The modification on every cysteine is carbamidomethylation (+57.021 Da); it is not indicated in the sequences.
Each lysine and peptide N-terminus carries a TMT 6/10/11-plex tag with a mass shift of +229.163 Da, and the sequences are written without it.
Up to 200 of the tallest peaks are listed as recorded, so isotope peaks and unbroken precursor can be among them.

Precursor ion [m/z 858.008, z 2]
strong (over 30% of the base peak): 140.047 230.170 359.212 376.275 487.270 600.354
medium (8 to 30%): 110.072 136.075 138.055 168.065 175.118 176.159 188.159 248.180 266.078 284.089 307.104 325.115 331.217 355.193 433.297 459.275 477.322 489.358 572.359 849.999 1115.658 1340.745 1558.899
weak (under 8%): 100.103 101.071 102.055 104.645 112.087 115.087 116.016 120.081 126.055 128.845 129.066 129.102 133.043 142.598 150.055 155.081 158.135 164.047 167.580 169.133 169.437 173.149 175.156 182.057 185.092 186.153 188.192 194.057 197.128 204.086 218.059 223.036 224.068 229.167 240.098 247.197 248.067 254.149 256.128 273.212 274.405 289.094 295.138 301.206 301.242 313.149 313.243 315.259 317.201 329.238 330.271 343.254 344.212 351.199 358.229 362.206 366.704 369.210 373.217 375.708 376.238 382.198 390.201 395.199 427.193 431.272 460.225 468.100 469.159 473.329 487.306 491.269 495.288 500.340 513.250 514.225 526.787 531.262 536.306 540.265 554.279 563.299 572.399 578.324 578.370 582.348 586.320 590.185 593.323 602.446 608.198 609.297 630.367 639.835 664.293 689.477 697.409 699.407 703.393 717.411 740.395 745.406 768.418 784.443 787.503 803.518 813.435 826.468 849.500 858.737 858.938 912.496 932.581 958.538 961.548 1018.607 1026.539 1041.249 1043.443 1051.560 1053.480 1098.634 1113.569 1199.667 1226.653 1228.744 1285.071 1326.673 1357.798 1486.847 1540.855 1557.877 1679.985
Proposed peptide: EQLPSQNSLIK
Est. probability: 99%
Modifications: only the fixed ones
Chemical formula: C70[13C]8H133N17[15N]2O23
Explained intensity: 43%
Cleavages seen: 10 of 10
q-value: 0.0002
Taxon: Nematostella vectensis
Measured neutral mass: 1714.001 Da
Peak identities: 230.17 = tag ion; 487.27 = b2; 376.28 = y1; 600.35 = b3; 359.21 = b1; 1115.66 = y8; 572.36 = a3; 489.36 = y2; 331.22 = a1; 459.28 = a2; 689.48 = y4; 849.50 = parent-NH3(2+); 803.52 = y5; 602.45 = y3; 1026.54 = b7; 1226.65 = b9; 1018.61 = y7; 784.44 = b5; 912.50 = b6; 101.07 = immonium Q; 1228.74 = y9; 102.06 = immonium E; 1098.63 = y8-NH3; 1113.57 = b8; 313.15 = int. PSQ; 697.41 = b4; 514.23 = int. PSQNS; 295.14 = int. PSQ-H2O; 582.35 = b3-H2O; 427.19 = int. PSQN

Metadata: The biological material was derived from Nematostella vectensis. The sample: material: decellularized mesoglea (extracellular matrix). Proteolytic enzyme: trypsin. Spectra from Q Exactive.